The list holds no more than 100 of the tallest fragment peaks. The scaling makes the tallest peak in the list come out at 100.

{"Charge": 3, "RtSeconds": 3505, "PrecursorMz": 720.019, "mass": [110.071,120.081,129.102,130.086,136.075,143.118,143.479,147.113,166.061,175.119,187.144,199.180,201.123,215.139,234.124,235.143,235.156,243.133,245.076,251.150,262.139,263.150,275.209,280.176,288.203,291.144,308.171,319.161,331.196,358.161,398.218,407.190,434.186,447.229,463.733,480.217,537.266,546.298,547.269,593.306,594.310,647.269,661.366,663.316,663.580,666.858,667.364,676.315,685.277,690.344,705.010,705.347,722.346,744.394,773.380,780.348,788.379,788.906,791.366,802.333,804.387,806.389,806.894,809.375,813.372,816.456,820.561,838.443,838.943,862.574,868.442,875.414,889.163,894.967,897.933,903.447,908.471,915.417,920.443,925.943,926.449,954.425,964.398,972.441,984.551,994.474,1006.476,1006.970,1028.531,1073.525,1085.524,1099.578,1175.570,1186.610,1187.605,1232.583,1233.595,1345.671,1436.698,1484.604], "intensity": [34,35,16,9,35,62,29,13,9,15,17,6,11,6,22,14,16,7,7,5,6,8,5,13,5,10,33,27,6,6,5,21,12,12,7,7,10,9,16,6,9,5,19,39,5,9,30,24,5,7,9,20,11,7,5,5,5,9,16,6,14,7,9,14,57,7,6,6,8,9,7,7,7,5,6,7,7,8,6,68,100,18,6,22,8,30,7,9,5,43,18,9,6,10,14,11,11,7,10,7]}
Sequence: IH[Carbamidomethyl]GDLESYIFLHELDGDK
Assignment confidence: 50%
Lower-ranked matches: [Carbamidomethyl]-IHGDLESYIFLHELDGDK [10%]; none of these [40%]
The site of the modification is ambiguous.
Peak assignments, assuming the first: [(110.071, "imm(H)"), (120.081, "imm(F)"), (129.102, "y1-H2O"), (130.086, "y1-NH3"), (136.075, "imm(Y)"), (147.113, "y1"), (215.139, "int. LE-CO"), (243.133, "int. LE"), (251.150, "int. LH"), (262.139, "y2"), (280.176, "a2"), (308.171, "b2"), (319.161, "y3"), (358.161, "int. DLE"), (398.218, "int. FLH"), (407.190, "y7^2"), (434.186, "y4"), (463.733, "y8^2"), (480.217, "b4"), (537.266, "y9^2"), (547.269, "y5"), (593.306, "b5"), (676.315, "y6"), (722.346, "b6"), (791.366, "b7-H2O"), (806.389, "b13^2"), (806.894, "b13^2 13C"), (809.375, "b7"), (813.372, "y7"), (920.443, "b15^2"), (925.943, "y16^2"), (926.449, "y8"), (954.425, "b8-H2O"), (972.441, "b8"), (1006.476, "b17^2"), (1006.970, "b17^2 13C"), (1073.525, "y9"), (1085.524, "b9"), (1186.610, "y10"), (1187.605, "y10 13C"), (1232.583, "b10"), (1233.595, "b10 13C"), (1345.671, "b11"), (1436.698, "y12")]

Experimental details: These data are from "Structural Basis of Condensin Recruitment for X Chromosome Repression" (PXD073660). The sample under study is from Caenorhabditis elegans. Experimental condition: treatment: BS3 cross-linking; dose: 0.5 mM BS3; extract: in-gel trypsin digest of cross-linked bands. Cleaved with trypsin. Spectra from Orbitrap Ascend.